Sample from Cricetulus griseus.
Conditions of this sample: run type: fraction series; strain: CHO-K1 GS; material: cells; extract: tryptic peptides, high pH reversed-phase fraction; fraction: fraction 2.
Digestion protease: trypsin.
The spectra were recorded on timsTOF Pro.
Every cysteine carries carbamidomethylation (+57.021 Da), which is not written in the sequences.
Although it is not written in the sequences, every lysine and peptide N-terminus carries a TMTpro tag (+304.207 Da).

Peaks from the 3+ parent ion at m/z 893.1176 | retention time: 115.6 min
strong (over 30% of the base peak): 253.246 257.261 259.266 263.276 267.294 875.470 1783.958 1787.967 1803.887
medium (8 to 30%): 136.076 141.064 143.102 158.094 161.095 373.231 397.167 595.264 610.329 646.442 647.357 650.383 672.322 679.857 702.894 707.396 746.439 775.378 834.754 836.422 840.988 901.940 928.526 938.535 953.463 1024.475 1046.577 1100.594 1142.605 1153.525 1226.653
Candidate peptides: {"DNLVEPPASPTVESTGLACPYR": 0.90}
Modifications: only the fixed ones | Formula: C110[13C]7H186N28[15N]2O39S | Monoisotopic mass: 2676.3390 Da | Error: -3.0 ppm | Explained intensity: 19%
Ions assigned: 875.470 = b5 | 746.439 = b4 | 1153.525 = y10 | 647.357 = b3 | 901.940 = y17++ | 136.076 = imm(Y) | 1024.475 = y9 | 595.264 = y4 | 158.094 = y1-NH3 | 836.422 = y7